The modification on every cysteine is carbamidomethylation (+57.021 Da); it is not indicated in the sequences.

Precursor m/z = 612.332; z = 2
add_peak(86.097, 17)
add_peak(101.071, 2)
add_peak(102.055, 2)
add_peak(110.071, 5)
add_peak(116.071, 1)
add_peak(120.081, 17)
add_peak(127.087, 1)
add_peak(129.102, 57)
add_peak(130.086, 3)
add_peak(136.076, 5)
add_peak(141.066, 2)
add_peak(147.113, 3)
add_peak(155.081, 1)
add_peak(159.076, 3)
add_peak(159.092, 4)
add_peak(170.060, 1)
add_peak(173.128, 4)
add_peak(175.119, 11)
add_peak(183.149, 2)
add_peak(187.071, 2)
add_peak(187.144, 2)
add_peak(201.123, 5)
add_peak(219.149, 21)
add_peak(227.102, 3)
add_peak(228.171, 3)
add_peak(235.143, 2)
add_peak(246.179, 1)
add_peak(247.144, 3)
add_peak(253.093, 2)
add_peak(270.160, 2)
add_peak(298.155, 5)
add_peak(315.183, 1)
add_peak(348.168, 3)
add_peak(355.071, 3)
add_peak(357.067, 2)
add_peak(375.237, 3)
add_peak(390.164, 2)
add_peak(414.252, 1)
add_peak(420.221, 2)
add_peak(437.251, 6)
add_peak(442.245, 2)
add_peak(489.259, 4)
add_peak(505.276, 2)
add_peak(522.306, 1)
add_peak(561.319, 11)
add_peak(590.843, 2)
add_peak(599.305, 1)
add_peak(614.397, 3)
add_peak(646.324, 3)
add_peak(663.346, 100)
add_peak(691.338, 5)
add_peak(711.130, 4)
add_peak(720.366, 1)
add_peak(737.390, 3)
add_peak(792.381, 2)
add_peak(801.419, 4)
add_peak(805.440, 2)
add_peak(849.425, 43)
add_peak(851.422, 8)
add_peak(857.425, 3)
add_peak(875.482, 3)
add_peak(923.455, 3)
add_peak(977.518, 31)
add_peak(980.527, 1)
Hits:
  FVKWPEYVR, probability 99%
Formula: C61H86N14O13
Intensity explained: 60%
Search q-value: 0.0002
Observed mass: 1222.649 Da
Order not shown by the fragments: F1-V2, P5-E6, Y7-V8
Fragment assignments: y5 663.35, y6 849.43, y7 977.52, a2 219.15, immonium F 120.08, y1 175.12, b4 561.32, y3 437.25, immonium Y 136.08, immonium W 159.09, y7^2+ 489.26, y5-17 646.32, int VK 228.17, b3 375.24, int PE 227.10, b2 247.14, int PEY 390.16, immonium E 102.06, y3-17 420.22, int VKW 414.25, int KW 315.18

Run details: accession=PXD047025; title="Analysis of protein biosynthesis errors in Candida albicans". Sample from Candida albicans. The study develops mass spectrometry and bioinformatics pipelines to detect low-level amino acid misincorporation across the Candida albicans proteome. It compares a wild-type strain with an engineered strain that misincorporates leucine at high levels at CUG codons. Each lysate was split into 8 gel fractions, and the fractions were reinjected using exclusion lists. Recorded for this sample: strain: T0; genotype: wild type; material: cells; medium: YPD; time: exponential phase (OD 1.0-1.5). The proteins underwent trypsin digestion. These spectra were measured on Q Exactive.